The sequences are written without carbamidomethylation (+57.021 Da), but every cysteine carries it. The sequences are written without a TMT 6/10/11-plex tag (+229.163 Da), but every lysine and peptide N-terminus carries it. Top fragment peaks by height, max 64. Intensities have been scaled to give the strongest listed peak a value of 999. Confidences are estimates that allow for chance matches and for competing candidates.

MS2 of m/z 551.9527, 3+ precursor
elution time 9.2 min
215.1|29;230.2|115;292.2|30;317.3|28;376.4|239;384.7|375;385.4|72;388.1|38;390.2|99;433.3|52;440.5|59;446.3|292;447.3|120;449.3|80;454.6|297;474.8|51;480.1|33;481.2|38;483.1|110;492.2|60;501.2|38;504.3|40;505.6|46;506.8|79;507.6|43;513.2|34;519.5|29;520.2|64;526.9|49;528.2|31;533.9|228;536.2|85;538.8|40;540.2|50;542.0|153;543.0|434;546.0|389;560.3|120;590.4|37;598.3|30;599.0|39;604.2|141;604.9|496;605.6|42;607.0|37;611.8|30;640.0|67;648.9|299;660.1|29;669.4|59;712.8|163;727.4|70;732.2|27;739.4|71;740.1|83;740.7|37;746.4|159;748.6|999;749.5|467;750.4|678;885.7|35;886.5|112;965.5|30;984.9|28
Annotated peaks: 604.9: y9(2+), 546.0: prec-H2O(3+), 454.6: b6(2+), 446.3: b2, 376.4: y1, 746.4: y5, 604.2: b9(2+), 560.3: y3, 483.1: b7(2+), 536.2: y8(2+), 449.3: y6(2+), 739.4: b5-H2O, 640.0: b10(2+), 669.4: y10(2+), 965.5: b7, 317.3: b1
First choice: SEHSSEGELAK plus a sodium ion in place of a proton (+21.982 Da), site not determined
Confidence: strong
Lower-ranked matches: none
From protein: Basigin (Bsg, P18572) | Protein positions: 229-239 | Organism: Mus musculus | Precursor neutral mass: 1652.836 Da

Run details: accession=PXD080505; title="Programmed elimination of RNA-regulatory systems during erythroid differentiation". Species listed for the study: Homo sapiens and Mus musculus. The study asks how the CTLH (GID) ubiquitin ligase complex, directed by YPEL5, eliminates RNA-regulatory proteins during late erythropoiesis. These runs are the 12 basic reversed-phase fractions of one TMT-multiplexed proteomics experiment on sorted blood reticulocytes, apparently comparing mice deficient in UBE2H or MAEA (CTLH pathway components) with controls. Experimental condition: material: sorted blood reticulocytes; method: TMT multiplexed, SPS-MS3 with FAIMS; fraction: BPRP fraction 05. Enzyme: trypsin. Fragmentation method: CID. Fragments were measured at unit resolution, so match them within 0.5 m/z.